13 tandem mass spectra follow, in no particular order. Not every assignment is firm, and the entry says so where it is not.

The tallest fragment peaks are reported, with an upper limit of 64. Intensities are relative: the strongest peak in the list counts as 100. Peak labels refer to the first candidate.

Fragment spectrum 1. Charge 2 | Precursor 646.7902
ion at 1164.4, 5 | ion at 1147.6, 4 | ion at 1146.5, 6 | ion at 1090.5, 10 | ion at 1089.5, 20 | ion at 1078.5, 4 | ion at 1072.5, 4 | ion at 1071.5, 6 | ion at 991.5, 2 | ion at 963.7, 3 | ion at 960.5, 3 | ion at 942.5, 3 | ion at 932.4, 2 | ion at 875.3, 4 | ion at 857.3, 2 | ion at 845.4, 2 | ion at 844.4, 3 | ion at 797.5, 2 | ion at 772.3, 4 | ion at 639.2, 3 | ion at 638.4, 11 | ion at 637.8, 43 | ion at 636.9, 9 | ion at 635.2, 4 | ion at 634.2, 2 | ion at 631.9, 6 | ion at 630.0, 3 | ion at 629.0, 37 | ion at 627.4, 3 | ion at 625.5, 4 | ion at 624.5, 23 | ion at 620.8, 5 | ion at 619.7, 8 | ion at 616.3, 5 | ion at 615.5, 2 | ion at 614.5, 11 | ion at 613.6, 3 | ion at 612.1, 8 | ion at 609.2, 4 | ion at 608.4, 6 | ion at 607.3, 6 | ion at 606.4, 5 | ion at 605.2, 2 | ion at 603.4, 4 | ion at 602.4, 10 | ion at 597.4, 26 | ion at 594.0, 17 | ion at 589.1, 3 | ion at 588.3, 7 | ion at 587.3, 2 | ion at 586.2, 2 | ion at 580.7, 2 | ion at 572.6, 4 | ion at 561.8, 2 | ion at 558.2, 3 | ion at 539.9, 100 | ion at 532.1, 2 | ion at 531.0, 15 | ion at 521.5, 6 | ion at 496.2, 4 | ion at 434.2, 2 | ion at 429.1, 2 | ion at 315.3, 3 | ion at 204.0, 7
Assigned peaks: y(2) (204.0), y(4) (434.2), y(7) (844.4), y(8) (991.5), y(9) (1078.5), y(9)(2+) (539.9), y(10)(2+) (597.4), b(6) (772.3), b(8) (960.5), b(9) (1089.5), b(10) (1146.5), y(3)-18 (315.3), y(9)-18(2+) (531.0), b(8)-18 (942.5), b(9)-18 (1071.5), a(8) (932.4), precursor-18(2+) (637.8), y(7)+i (845.4), b(9)-18+i (1072.5), b(9)+i (1090.5), b(10)+i (1147.6)
Ranked matches:
#1 VDSFH[+57.0215]ESTEGK (about even)
#2 VDSFHE[+57.0215]STEGK (less likely)

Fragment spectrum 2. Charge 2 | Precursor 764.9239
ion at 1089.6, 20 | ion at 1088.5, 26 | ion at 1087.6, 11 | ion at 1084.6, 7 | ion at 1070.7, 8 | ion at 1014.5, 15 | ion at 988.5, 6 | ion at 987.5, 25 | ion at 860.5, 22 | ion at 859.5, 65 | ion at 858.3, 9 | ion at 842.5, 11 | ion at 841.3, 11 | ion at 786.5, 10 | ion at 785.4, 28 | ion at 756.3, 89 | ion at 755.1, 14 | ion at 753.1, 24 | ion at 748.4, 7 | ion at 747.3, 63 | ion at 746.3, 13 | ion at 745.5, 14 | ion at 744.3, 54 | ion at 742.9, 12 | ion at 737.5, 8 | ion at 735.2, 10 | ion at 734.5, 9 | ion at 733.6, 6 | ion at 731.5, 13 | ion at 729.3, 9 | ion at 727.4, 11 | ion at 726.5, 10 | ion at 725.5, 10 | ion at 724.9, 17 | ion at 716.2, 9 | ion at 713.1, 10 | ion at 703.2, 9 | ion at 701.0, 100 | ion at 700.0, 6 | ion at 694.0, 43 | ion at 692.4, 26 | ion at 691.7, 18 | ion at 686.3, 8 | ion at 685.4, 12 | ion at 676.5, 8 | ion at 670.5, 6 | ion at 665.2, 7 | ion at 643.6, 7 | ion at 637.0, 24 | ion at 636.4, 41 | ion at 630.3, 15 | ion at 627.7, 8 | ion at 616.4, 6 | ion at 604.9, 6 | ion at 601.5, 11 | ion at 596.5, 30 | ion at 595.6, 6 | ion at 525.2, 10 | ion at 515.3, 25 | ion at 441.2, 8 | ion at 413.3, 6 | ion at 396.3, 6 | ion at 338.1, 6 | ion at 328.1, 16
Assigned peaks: y(4) (515.3), y(5) (630.3), y(6) (744.3), y(7) (859.5), y(8) (987.5), y(9) (1088.5), y(10)(2+) (601.5), y(11)(2+) (637.0), y(12)(2+) (694.0), y(13)(2+) (729.3), b(4) (328.1), b(5) (441.2), b(7) (670.5), b(8) (785.4), b(10) (1014.5), b(6)-17 (525.2), a(5) (413.3), precursor-18(2+) (756.3), y(6)+i (745.5), b(8)+i (786.5), y(7)+i (860.5), y(8)+i (988.5), y(9)+i (1089.6)
Ranked matches:
#1 AANAITKN[+0.9840]NDLVRK (highly likely)
Formula: C64H113N21O22
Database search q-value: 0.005

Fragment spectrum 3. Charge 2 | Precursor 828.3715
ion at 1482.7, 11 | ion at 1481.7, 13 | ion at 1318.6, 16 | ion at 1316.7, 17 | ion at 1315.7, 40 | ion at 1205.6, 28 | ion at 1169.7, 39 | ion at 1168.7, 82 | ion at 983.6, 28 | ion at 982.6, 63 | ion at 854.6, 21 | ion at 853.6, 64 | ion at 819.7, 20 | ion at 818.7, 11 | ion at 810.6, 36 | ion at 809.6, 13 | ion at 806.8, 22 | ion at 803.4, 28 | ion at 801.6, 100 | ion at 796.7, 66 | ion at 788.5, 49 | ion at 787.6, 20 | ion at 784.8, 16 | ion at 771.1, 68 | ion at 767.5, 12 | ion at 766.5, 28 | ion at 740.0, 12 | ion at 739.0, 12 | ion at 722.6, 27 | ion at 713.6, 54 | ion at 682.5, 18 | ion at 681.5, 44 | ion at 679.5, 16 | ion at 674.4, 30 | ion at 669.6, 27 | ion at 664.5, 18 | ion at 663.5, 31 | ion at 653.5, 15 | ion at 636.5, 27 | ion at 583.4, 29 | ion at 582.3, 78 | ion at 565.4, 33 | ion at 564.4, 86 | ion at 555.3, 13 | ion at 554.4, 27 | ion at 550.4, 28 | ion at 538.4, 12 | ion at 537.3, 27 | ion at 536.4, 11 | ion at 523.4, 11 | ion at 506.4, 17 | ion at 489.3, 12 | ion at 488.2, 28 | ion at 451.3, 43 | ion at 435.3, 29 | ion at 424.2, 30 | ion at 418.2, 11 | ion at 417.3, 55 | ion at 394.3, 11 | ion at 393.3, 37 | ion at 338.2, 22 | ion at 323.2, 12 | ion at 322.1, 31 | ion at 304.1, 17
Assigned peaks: y(2) (338.2), y(3) (451.3), y(4) (550.4), y(5) (679.5), y(6) (766.5), y(7) (853.6), y(8) (982.6), y(9) (1168.7), y(10) (1315.7), y(11)(2+) (722.6), y(12)(2+) (771.1), b(4) (488.2), b(5) (674.4), b(6) (803.4), b(10) (1205.6), b(11) (1318.6), b(12) (1481.7), precursor-18(2+) (819.7), b(4)+i (489.3), y(6)+i (767.5), y(7)+i (854.6), y(8)+i (983.6), y(9)+i (1169.7), y(10)+i (1316.7), b(12)+i (1482.7)
Ranked matches:
#1 DPQM[+15.9949]WESSEVLYR (almost certain)
Formula: C72H106N18O25S
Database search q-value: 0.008

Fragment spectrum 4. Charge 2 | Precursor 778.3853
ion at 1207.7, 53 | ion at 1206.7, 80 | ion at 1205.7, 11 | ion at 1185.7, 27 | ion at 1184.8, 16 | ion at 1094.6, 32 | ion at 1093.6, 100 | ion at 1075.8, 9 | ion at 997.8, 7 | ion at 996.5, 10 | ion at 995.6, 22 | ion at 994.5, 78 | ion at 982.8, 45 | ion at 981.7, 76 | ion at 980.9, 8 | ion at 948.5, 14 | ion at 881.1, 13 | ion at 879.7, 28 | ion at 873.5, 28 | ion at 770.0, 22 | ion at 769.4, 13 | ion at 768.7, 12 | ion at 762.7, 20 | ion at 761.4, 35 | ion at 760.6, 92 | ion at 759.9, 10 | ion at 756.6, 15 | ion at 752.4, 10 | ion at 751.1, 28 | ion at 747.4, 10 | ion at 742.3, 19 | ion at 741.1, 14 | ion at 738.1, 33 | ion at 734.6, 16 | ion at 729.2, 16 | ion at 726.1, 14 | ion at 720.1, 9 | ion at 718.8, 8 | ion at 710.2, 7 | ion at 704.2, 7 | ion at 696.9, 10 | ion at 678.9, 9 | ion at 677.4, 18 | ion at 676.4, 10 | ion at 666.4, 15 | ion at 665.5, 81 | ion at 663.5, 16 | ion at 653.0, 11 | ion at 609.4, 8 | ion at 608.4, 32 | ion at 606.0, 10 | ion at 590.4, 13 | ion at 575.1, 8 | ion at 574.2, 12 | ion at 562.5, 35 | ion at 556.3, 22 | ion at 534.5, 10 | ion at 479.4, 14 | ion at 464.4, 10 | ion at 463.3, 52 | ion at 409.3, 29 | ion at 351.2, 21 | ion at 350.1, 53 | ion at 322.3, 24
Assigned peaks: y(5) (479.4), y(6) (608.4), y(7) (665.5), y(10) (994.5), y(11) (1093.6), y(12) (1206.7), b(2) (350.1), b(3) (463.3), b(4) (562.5), b(5) (677.4), b(8) (948.5), b(11) (1205.7), b(7)-18 (873.5), a(2) (322.3), a(4) (534.5), precursor-18(2+) (769.4), b(3)+i (464.4), y(6)+i (609.4), y(7)+i (666.4), y(10)+i (995.6), y(11)+i (1094.6), y(12)+i (1207.7)
Ranked matches:
#1 [+57.0215]-YEIVDTLGEGAFGK (about even)
#2 YE[+57.0215]IVDTLGEGAFGK (less likely)

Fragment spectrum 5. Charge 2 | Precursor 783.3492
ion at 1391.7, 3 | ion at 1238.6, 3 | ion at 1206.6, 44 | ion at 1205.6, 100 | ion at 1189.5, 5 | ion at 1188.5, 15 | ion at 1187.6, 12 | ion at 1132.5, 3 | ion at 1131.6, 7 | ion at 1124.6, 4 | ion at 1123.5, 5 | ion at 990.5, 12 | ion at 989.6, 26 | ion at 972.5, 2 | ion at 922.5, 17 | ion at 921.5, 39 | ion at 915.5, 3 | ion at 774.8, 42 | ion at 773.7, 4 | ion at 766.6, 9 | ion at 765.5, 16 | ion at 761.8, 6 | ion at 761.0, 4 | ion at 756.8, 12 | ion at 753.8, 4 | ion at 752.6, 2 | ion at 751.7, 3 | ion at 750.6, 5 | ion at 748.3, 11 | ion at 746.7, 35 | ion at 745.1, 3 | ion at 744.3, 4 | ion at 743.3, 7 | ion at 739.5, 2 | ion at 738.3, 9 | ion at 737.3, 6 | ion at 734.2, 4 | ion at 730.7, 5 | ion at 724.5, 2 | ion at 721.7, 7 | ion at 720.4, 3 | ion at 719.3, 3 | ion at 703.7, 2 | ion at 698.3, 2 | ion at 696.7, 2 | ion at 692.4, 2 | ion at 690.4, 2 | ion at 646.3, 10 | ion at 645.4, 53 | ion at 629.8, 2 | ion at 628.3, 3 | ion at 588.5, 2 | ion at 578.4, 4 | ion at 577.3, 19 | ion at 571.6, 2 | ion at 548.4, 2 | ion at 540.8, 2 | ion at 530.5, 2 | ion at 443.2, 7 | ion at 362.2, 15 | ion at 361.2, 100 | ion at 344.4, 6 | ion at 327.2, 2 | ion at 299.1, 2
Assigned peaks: y(2) (361.2), y(4) (577.3), y(5) (692.4), y(7) (921.5), y(9) (1123.5), y(10) (1238.6), b(3) (443.2), b(5) (645.4), b(8) (989.6), b(10) (1205.6), b(11) (1391.7), b(5)-17 (628.3), b(8)-17 (972.5), b(10)-18 (1187.6), b(10)-17 (1188.5), precursor-18(2+) (774.8), y(2)+i (362.2), y(4)+i (578.4), b(5)+i (646.3), y(7)+i (922.5), b(8)+i (990.5), y(9)+i (1124.6), b(10)-17+i (1189.5), b(10)+i (1206.6)
Ranked matches:
#1 [+57.0215]-NRDSDKTDTDWR (about even)
#2 NRD[+57.0215]SDKTDTDWR (less likely)

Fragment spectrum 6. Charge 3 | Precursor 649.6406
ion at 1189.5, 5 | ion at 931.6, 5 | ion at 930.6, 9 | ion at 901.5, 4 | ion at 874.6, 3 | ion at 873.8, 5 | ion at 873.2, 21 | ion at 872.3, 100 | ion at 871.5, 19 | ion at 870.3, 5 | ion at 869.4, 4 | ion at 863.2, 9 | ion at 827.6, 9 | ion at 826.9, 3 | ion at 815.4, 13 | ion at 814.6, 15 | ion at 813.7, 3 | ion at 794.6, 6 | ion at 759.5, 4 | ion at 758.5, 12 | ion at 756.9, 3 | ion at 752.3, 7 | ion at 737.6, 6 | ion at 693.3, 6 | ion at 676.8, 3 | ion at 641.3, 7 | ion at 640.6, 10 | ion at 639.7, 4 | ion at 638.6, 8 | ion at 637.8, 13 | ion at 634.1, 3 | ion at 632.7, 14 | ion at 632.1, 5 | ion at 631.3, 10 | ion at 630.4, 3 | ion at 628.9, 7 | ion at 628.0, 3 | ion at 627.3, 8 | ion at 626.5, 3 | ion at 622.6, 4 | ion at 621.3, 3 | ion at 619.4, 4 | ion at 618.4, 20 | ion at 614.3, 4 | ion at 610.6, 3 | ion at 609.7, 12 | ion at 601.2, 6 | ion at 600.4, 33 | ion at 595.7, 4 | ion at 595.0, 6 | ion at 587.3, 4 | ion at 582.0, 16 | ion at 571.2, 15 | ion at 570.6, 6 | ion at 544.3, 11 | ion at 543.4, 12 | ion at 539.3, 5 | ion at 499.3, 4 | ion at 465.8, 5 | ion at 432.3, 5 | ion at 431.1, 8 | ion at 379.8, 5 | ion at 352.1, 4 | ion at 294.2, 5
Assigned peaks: y(2) (294.2), y(3) (431.1), y(6) (758.5), y(8) (930.6), y(8)(2+) (465.8), y(9)(2+) (539.3), y(12)(2+) (756.9), y(13)(2+) (814.6), y(13)(3+) (543.4), y(14)(2+) (872.3), y(14)(3+) (582.0), b(7) (870.3), b(10) (1189.5), b(14)(2+) (827.6), y(6)+i (759.5), y(8)+i (931.6)
Ranked matches:
#1 GFN[+0.9840]DKFC[+57.0215]FGDITIHFK (highly likely)
Formula: C91H127N21O25S
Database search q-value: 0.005

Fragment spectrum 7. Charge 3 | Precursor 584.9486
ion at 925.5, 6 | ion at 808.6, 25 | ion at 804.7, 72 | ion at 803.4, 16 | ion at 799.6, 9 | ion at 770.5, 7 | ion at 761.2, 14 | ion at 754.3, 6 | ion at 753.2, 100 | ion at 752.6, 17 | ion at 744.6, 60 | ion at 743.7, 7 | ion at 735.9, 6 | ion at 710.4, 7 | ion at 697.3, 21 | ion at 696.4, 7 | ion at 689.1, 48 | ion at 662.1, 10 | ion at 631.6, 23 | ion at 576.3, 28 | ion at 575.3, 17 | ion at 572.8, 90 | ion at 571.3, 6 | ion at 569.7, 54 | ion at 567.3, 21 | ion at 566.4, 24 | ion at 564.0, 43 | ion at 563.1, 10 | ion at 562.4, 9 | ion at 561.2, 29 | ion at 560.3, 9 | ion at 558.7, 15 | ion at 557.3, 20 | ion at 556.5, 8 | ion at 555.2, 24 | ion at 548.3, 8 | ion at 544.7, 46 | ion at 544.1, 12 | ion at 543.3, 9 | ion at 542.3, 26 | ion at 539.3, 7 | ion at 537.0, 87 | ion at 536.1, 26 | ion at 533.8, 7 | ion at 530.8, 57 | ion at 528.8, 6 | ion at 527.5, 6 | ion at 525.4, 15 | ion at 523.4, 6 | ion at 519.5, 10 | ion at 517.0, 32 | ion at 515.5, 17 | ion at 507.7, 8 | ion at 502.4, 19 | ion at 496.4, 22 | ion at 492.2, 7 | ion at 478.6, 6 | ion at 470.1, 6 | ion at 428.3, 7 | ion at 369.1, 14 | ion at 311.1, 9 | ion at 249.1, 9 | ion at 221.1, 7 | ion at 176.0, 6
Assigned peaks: none made
Ranked matches: not identified

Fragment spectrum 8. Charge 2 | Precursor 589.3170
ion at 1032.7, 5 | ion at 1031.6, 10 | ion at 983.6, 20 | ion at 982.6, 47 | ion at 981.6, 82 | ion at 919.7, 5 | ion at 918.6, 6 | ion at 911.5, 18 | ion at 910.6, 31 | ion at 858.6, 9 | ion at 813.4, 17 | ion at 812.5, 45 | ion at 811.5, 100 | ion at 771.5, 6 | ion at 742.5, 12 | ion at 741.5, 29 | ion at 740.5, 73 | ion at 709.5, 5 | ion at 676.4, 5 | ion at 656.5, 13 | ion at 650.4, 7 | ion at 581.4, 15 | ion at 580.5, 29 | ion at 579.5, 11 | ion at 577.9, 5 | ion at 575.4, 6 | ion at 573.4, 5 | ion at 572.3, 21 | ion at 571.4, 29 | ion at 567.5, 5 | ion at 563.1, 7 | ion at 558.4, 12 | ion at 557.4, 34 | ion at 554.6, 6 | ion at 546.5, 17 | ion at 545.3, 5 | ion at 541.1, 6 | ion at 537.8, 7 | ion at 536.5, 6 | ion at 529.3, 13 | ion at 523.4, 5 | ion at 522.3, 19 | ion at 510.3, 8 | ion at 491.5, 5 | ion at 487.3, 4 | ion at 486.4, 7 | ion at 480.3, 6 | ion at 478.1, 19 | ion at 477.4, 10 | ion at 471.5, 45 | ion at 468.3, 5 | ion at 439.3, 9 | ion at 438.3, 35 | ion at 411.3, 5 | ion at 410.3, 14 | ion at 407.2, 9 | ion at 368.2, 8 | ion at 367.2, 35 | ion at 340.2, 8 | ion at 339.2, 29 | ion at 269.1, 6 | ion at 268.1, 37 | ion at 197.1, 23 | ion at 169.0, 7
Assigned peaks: y(3) (407.2), y(4) (522.3), y(6) (740.5), y(7) (811.5), y(8) (910.6), y(9) (981.6), y(9)(2+) (491.5), y(10)(2+) (541.1), b(2) (197.1), b(3) (268.1), b(4) (367.2), b(5) (438.3), b(7) (656.5), b(8) (771.5), b(9) (918.6), b(10) (1031.6), y(5)-18 (575.4), b(6)-18 (567.5), a(4) (339.2), precursor-18(2+) (580.5), b(4)+i (368.2), b(5)+i (439.3), y(4)+i (523.4), y(6)+i (741.5), y(7)+i (812.5), y(8)+i (911.5), y(9)+i (982.6), b(10)+i (1032.7)
Ranked matches:
#1 PVAVAFADM[+15.9949]LK (almost certain)
Formula: C54H88N12O15S
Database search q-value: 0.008

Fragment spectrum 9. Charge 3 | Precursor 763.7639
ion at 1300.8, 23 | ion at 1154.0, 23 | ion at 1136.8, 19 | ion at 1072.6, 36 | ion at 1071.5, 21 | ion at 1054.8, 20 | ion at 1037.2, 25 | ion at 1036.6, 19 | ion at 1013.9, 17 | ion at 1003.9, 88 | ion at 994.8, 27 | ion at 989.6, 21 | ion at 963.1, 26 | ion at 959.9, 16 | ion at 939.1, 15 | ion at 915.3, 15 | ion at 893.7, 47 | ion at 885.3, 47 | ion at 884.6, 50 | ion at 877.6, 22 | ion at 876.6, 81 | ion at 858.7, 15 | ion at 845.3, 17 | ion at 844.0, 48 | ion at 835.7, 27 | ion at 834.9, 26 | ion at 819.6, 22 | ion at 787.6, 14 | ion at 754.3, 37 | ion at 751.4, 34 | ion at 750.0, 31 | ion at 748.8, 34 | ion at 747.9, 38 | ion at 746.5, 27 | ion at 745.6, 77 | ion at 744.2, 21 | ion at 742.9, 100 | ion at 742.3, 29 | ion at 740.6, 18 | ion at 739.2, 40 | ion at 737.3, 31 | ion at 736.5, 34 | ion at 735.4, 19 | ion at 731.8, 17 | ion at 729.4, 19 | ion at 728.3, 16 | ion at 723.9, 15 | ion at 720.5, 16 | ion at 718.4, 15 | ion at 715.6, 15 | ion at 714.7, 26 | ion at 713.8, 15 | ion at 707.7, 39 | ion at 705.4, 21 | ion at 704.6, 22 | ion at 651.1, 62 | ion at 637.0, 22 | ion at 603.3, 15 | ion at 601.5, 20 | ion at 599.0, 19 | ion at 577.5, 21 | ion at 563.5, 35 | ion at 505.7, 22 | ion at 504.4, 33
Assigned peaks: y(4) (504.4), y(5) (603.3), y(6) (704.6), y(7) (819.6), y(8) (876.6), y(9) (989.6), y(13)(2+) (754.3), y(17)(2+) (939.1), y(18)(2+) (1003.9), b(9) (1054.8), b(10)(2+) (577.5), b(11) (1300.8), b(11)(2+) (651.1), b(12)(2+) (707.7), b(15)(2+) (844.0), b(16)(2+) (893.7), b(19)(2+) (1072.6), b(9)-18 (1036.6), y(8)+i (877.6)
Ranked matches:
#1 [+57.0215]-LLEGLSLRDVFLGDTVPFIK (about even)

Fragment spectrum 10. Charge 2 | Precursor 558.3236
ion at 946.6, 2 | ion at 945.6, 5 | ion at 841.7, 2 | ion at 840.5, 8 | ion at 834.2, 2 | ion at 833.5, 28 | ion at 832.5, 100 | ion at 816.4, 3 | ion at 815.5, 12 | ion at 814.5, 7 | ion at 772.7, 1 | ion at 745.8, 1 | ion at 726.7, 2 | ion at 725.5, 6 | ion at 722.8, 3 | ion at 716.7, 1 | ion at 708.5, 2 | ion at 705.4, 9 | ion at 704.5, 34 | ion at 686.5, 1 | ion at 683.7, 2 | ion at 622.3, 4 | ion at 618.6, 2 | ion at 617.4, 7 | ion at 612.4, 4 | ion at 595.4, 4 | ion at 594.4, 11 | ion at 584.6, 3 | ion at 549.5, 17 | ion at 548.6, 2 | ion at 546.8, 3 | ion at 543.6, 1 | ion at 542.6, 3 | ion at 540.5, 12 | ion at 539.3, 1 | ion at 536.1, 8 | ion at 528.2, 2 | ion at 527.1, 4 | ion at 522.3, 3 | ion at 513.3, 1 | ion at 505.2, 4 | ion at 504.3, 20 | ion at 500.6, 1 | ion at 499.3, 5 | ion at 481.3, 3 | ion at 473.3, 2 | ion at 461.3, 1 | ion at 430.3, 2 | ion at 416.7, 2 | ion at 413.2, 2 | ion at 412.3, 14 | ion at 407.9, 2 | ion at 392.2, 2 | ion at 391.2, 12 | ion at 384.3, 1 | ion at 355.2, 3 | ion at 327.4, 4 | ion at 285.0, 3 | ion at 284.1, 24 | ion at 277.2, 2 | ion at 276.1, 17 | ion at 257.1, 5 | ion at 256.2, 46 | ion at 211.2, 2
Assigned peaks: y(2) (276.1), y(3) (391.2), y(4) (504.3), y(5) (617.4), y(6) (704.5), y(7) (832.5), y(8) (945.6), y(8)(2+) (473.3), b(2) (284.1), b(3) (412.3), b(4) (499.3), b(5) (612.4), b(6) (725.5), b(7) (840.5), y(7)-18 (814.5), y(7)-17 (815.5), b(4)-18 (481.3), b(5)-18 (594.4), b(6)-17 (708.5), a(2) (256.2), precursor-18(2+) (549.5), y(3)+i (392.2), b(3)+i (413.2), y(4)+i (505.2), y(5)+i (618.6), y(6)+i (705.4), b(6)+i (726.7), y(7)-17+i (816.4), y(7)+i (833.5), y(8)+i (946.6)
Ranked matches:
#1 [+57.0215]-LLQSLLDTR (highly likely)
Formula: C48H86N14O16
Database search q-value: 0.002

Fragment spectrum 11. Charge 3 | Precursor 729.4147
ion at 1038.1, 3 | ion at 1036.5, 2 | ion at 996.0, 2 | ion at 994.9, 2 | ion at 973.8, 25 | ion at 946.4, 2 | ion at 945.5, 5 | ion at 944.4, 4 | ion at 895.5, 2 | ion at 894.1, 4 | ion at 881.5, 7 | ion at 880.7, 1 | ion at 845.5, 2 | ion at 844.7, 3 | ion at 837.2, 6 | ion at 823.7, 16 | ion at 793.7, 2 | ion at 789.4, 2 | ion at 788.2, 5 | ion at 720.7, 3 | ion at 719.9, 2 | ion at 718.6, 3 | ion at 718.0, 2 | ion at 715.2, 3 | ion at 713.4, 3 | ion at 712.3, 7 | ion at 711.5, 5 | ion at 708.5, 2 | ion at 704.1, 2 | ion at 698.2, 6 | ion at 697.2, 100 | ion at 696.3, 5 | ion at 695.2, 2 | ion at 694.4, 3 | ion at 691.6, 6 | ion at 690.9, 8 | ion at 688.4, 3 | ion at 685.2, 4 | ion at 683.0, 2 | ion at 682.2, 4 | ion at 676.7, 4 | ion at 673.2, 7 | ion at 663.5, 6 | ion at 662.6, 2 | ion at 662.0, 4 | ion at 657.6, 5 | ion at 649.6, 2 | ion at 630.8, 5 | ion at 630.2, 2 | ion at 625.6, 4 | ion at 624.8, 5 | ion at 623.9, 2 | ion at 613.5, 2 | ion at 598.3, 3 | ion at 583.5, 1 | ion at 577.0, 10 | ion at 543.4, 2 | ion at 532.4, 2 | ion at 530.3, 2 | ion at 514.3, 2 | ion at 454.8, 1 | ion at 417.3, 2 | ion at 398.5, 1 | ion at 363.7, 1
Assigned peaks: b(5) (514.3), y(15)-98(2+) (788.2), y(16)-98(2+) (844.7), b(14)-98(2+) (682.2), precursor-98(3+) (697.2)
Ranked matches:
#1 TPTTLSIKPLGAIS[+79.9663]PVLNRK (highly likely)
Formula: C95H169N26O30P

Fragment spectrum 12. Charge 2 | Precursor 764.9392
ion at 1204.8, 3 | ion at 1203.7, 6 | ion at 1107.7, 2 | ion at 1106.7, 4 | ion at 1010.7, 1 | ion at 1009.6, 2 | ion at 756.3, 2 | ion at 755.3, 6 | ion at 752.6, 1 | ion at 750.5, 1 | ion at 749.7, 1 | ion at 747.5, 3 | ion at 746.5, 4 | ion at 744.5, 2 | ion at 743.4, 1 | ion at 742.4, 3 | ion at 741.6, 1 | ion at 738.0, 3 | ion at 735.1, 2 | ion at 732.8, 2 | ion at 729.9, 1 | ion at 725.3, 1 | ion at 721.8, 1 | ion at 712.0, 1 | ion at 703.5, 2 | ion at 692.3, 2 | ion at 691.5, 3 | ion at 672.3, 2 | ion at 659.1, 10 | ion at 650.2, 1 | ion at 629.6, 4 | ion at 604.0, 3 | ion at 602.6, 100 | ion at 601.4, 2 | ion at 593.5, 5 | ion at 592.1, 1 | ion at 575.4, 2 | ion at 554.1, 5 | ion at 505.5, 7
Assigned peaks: y(5) (629.6), y(6) (744.5), y(9) (1009.6), y(9)(2+) (505.5), y(10) (1106.7), y(10)(2+) (554.1), y(11) (1203.7), y(11)(2+) (602.6), y(12)(2+) (659.1), y(11)-18(2+) (593.5), y(11)+i (1204.8)
Ranked matches:
#1 VLLPPPPADKPAE[+57.0215]K (about even)
#2 VLLPPPPADK[+57.0215]PAEK (less likely)

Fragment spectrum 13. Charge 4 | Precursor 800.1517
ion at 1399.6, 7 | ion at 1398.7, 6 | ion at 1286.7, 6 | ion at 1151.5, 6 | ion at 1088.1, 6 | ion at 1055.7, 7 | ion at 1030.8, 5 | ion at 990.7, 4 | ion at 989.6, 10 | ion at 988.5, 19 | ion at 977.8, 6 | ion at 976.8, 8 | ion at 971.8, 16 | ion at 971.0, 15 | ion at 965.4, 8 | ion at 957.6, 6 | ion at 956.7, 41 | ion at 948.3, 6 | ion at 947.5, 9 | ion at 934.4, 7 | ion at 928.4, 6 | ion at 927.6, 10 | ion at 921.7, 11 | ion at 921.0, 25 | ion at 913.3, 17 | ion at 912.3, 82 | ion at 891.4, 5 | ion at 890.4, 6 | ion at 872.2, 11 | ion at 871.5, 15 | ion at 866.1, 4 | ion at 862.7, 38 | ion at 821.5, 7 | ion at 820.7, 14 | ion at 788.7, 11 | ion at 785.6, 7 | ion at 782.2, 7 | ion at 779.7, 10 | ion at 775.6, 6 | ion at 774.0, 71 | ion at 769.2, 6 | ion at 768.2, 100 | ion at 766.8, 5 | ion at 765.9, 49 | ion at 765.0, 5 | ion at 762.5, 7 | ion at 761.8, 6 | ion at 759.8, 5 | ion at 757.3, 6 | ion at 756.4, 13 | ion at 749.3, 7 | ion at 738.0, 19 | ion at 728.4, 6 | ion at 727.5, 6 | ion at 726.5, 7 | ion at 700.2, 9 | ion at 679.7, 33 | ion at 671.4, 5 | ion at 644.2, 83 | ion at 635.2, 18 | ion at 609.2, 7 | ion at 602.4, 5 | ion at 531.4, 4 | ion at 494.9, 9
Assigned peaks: y(4) (531.4), y(5) (602.4), y(9) (988.5), y(9)(2+) (494.9), y(12) (1286.7), y(13)(2+) (679.7), y(15)(2+) (779.7), b(13) (1398.7), b(13)(2+) (700.2), b(14)(2+) (756.4), b(16)(2+) (871.5), b(17)(2+) (921.0), b(18)(2+) (956.7), b(16)-18(2+) (862.7), b(17)-18(2+) (912.3), y(7) or b(15)(2+) (820.7), y(9)+i (989.6)
Ranked matches:
#1 [+57.0215]-LVQSTDGYAGHVIIETVAPNSPAAM[+15.9949]ADLQR (less likely)
#2 LVQSTD[+57.0215]GYAGHVIIETVAPNSPAAM[+15.9949]ADLQR (less likely)
#3 LVQSTDGYAGH[+57.0215]VIIETVAPNSPAAM[+15.9949]ADLQR (less likely)

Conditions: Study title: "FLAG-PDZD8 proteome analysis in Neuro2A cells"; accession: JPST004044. The sample derives from Mus musculus. Digestion was done with trypsin. The measurements were made on LTQ Orbitrap. Expect fragment mass errors of up to 0.5 m/z.